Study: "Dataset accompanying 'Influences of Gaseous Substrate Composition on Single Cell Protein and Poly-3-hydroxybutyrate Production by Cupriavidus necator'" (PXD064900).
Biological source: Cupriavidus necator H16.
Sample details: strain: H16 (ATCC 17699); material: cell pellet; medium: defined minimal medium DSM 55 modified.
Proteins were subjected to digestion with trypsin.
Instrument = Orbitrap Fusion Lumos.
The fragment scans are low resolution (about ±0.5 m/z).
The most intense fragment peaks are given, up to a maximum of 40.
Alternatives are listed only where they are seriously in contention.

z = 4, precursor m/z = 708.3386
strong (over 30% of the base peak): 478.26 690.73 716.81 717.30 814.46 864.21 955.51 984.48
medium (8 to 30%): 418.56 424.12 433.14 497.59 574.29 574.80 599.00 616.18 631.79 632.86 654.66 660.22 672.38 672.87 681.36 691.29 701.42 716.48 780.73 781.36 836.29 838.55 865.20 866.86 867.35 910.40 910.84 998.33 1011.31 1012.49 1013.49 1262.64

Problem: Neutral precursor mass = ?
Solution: The calculation (m/z − 1.00728) × 4 returns 2829.325 Da.

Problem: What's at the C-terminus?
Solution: Arginine [R].

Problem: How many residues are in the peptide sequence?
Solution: 25 residues.

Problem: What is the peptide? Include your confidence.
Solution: DTDRDNFM(+15.99)SGDQAVDYGLIDKVLAR, confident, 99%

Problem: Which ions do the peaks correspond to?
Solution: y6 (701.42) | y7 (814.46) | y9 (984.48) | y10++ (574.29) | y11 (1262.64) | y11++ (631.79) | y12++ (681.36) | y13++ (716.81) | y13+++ (478.26) | y14++ (781.36) | y15++ (838.55) | y16++ (866.86) | y17++ (910.84) | b7 (864.21) | b8 (1011.31) | y12-H2O++ (672.38) | b12-H2O++ (690.73) | a7 (836.29) | b7 isotope (865.20)